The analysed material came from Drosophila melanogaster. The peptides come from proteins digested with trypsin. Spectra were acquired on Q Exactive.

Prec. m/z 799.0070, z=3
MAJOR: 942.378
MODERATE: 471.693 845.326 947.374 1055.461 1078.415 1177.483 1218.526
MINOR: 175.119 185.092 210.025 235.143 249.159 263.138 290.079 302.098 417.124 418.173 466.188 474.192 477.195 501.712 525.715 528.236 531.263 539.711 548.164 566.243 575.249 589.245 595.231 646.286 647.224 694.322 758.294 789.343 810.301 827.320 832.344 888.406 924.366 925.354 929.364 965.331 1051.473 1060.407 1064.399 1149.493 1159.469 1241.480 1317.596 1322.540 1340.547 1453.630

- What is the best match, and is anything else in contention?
  C[Carbamidomethyl]EKIN[Deamidated]GEDMVYLPSYEMC[Carbamidomethyl]R (near certain)

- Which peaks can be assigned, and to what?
  175.119 → y1
185.092 → internal PS
235.143 → internal VY-CO
263.138 → internal VY
290.079 → b2
302.098 → internal N[Deamidated]GE
417.124 → internal N[Deamidated]GED
418.173 → b3
466.188 → y3
471.693 → y7²⁺
474.192 → b8²⁺
477.195 → internal PSYE
528.236 → y8²⁺
531.263 → b4
539.711 → b9²⁺
589.245 → b10²⁺
595.231 → y4
646.286 → b5
758.294 → y5
827.320 → y6-H2O
832.344 → b7
845.326 → y6
924.366 → y7-H2O
925.354 → y7-NH3
929.364 → b8-H2O
942.378 → y7
947.374 → b8
1055.461 → y8
1060.407 → b9-H2O
1078.415 → b9
1149.493 → a10
1159.469 → b10-H2O
1177.483 → b10
1218.526 → y9
1317.596 → y10
1322.540 → b11-H2O
1340.547 → b11
1453.630 → b12

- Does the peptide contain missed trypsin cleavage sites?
  Missed cleavage count: 1; located after K3.